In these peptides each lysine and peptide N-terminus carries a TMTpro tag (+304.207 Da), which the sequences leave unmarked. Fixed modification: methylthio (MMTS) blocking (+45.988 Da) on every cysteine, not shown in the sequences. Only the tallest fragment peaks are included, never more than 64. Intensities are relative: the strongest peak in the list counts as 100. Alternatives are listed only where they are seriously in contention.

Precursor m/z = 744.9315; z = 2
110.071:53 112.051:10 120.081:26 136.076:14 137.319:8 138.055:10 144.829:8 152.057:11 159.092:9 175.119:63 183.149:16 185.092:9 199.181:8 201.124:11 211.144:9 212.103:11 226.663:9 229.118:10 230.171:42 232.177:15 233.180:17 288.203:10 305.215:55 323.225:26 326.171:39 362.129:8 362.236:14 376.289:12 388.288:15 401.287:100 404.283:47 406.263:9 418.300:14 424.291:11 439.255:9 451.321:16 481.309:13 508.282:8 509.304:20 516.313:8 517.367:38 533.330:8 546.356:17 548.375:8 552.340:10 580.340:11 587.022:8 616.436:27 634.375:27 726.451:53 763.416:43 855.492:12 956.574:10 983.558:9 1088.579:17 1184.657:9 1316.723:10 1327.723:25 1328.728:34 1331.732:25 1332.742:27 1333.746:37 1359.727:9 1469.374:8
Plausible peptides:
#1 TVEEPLDLIR	0.99
PTMs: only the fixed ones
Monoisotopic mass: 1487.8520 Da
Matched intensity: 35%
Protein match: U6 snRNA-associated Sm-like protein LSm3 (LSM3, P62310)
Residues the ladder does not order: V2-E3, P5-L6
Peak annotations: y3 401.29; y1 175.12; tag ion 305.22; y6 726.45; b4 763.42; internal PLD 326.17; b3 634.38; b7 1088.58; y7 855.49; y2 288.20; internal PLDLI 552.34; b1 406.26; internal PLDL 439.26; y4 516.31

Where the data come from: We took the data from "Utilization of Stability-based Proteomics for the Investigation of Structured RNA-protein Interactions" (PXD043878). Sample from Homo sapiens. Sample details: strain: LNCaP; material: nuclear lysate. For digestion, trypsin was used. Fragmentation: HCD; instrument: Orbitrap Exploris 480.